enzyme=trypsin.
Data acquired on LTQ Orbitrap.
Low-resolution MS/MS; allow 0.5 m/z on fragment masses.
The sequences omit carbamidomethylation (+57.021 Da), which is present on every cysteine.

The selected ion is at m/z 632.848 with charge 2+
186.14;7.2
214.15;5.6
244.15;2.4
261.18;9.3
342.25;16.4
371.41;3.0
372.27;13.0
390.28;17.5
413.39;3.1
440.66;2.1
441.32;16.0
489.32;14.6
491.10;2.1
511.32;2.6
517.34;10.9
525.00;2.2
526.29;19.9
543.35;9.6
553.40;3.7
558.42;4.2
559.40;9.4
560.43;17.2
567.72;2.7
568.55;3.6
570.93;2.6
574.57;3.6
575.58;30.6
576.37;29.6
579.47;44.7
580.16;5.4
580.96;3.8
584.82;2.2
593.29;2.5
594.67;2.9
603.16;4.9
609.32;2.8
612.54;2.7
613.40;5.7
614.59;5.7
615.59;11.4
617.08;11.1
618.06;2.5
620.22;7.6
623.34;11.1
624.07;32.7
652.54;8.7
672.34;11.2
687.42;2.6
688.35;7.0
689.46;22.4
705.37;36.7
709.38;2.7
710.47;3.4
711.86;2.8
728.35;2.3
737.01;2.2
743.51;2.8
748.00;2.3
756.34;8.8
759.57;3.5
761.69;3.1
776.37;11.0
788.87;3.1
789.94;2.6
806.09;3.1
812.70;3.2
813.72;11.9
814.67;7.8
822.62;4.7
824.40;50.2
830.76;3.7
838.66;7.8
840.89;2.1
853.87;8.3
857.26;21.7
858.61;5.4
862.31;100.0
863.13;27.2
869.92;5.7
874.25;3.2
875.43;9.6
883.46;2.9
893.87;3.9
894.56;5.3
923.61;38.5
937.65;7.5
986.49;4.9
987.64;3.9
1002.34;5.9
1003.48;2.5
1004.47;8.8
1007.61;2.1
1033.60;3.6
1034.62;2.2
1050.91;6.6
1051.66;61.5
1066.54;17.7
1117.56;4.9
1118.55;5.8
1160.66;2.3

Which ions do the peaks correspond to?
{"y(2) +NK": 261.18, "y(3) +E": 390.28, "y(5) +GL": 560.43, "b(5)": 558.42, "b(6) +F": 705.37, "b(8) +GL": 875.43, "b(9) +E": 1004.47, "b(10) +N": 1118.55, "y(2)-NH3": 244.15, "y(3)-H2O": 372.27, "y(5)-NH3": 543.35, "y(6)-H2O": 689.46, "b(3)-NH3": 342.25, "b(4)-NH3": 413.39, "b(6)-H2O": 687.42, "b(6)-NH3": 688.35, "b(8)-NH3": 858.61, "precursor-H2O++": 624.07}

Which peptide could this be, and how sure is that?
{"MARAKFGLENK": 0.99}

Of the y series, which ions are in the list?
y2, y3 and y5.

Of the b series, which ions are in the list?
b5, b6, b8, b9 and b10.

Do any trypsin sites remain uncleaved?
Number missed: 2, directly after R3 and K5.

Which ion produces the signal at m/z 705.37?
The ion b(6) accounts for m/z 705.37: the first 6 residues (MARAKF), charge 1+.